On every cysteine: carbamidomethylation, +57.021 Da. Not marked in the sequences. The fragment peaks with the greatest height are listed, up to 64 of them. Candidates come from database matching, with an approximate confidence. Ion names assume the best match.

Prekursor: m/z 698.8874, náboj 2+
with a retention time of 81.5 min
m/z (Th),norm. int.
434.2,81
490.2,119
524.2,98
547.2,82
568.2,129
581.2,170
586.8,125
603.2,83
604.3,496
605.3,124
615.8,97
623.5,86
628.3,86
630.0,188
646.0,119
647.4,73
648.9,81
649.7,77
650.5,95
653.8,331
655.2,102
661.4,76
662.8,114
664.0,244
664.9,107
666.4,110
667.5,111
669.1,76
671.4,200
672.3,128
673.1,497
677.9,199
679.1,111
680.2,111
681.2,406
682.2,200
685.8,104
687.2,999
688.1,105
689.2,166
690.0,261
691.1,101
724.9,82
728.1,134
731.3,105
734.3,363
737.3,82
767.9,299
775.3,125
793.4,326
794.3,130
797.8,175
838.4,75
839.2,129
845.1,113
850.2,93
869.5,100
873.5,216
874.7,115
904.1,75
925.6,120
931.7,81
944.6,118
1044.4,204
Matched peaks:
mz,ion
434.2,y4
547.2,y5
604.3,y6
873.5,y9
524.2,b5
581.2,b6
793.4,b8
690.0,precursor-H2O++
605.3,y6 isotope
794.3,b8 isotope
874.7,y9 isotope
Interpretation: (pyro)-QLIGEGLVGLTGEK
How sure: very likely, 90%
Calculated monoisotopic mass: 1395.7609 Da
Matched intensity: 20%
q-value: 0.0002
Observed mass: 1395.760 Da

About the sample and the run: Enzymatic digestion was performed using trypsin. Fragmentation was done with CID. Expect fragment mass errors of up to 0.5 m/z.